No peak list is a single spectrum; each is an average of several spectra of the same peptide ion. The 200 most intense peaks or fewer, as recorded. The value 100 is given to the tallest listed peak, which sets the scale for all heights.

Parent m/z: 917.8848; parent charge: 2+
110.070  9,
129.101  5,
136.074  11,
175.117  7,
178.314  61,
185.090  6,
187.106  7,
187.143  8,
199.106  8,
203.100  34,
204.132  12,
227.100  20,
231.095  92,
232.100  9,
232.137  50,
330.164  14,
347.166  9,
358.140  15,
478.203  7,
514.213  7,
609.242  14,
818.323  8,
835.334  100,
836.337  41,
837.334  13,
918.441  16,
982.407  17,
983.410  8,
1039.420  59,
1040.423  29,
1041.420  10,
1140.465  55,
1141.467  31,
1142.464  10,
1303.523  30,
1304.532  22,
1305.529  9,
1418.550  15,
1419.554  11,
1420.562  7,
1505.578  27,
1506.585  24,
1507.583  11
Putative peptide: TEVSDYTGFPEMMDGR
Estimated probability: 99%
Modifications: none
Chemical formula: C77H115N19O29S2
Monoisotopic mass: 1833.7550 Da
Intensity explained: 87%
Order taken from the database: T1-E2, P10-E11
Annotated peaks: 835.334 y7, 231.095 b2, 1039.420 y9, 1140.465 y10, 232.137 y2, 836.337 y7 M+1, 203.100 a2, 1141.467 y10 M+1, 1303.523 y11, 1040.423 y9 M+1, 1505.578 y13, 1506.585 y13 M+1, 1304.532 y11 M+1, 227.100 internal-PE, 982.407 y8, 1418.550 y12, 358.140 internal-PEM, 330.164 b3, 609.242 y5, 837.334 y7 M+2, 1507.583 y13 M+2, 136.074 Imm-Y, 1419.554 y12 M+1, 1142.464 y10 M+2, 1041.420 y9 M+2, 347.166 y3, 1305.529 y11 M+2, 232.100 b2 M+1, 199.106 internal-PE-CO, 983.410 y8 M+1, 478.203 y4, 1420.562 y12 M+2, 514.213 b5-H2O, 187.106 internal-VS, 175.117 y1

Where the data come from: Species sampled: Escherichia coli. The experiment used HCD for fragmentation.